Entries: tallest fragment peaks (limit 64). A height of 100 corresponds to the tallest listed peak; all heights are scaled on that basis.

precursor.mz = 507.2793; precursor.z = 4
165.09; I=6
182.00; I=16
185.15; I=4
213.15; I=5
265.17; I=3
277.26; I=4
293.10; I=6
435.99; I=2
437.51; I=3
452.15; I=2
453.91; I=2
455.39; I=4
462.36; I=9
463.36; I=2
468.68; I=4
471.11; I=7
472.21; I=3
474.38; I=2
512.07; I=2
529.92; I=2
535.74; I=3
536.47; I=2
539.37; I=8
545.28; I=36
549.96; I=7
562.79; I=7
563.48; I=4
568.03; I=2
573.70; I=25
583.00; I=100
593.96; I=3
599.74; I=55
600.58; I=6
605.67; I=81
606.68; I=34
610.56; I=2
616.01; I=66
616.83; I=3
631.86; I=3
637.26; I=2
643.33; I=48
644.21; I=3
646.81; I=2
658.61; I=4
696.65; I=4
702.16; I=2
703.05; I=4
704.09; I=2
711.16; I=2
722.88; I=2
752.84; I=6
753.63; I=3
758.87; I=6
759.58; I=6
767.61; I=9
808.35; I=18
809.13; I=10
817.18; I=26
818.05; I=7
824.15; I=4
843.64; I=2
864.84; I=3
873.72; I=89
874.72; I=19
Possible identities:
1. VLQIEKEGAIHREELVY - 0.99
PTMs: none; Chemical formula: C91H148N24O28; Monoisotopic mass: 2025.0895 Da; Mass error: -0.7 ppm; Bond coverage: 8 of 16; Measured neutral mass: 2025.088 Da; Specificity: one end was not made by the enzyme
Peak identities: 182.00 [y1]; 185.15 [a2]; 213.15 [b2]; 529.92 [y8²⁺]; 545.28 [b14³⁺]; 583.00 [b15³⁺ or b5]; 593.96 [y10²⁺]; 605.67 [y15³⁺]; 616.01 [b16³⁺]; 643.33 [y16³⁺]; 808.35 [y6]; 817.18 [b14²⁺]; 873.72 [b15²⁺]

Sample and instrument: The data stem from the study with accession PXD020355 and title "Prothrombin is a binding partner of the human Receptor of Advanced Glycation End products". The origin of the sample is Homo sapiens. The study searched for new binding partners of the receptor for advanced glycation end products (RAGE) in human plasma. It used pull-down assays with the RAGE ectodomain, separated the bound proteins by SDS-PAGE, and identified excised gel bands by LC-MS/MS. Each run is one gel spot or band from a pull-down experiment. Sample details: material: plasma; extract: pull-down eluate, SDS-PAGE gel band, trypsin and chymotrypsin in-gel digest; fraction: gel spot 18. Enzyme: chymotrypsin. Recorded with CID fragmentation (instrument: LTQ Orbitrap). Fragments were measured at unit resolution, so match them within 0.5 m/z.